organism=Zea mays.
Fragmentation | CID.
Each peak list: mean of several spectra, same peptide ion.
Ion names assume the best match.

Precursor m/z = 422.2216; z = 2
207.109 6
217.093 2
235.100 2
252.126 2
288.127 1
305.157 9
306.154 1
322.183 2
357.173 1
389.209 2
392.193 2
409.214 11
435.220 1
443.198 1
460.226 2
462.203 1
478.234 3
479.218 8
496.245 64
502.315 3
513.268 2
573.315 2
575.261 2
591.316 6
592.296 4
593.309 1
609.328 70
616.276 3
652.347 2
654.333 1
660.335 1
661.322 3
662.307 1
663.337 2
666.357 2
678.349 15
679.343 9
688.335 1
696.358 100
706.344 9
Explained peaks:
  207.109 a2
  217.093 b2-H2O
  305.157 y2-NH3
  322.183 y2
  409.214 y3
  435.220 b4
  478.234 y4-H2O
  479.218 y4-NH3
  496.245 y4
  591.316 y5-H2O
  592.296 y5-NH3
  593.309 y5-NH3+i
  609.328 y5
  678.349 y6-H2O
  679.343 y6-H2O+i
  696.358 y6
ID: FSLSSFR
Conf.: very strong, 99%
Modifications: none; Molecular formula: C39H58N10O11; Share of listed intensity explained: 86%; Bond coverage: 5 of 6; Order taken from the database: F6-R7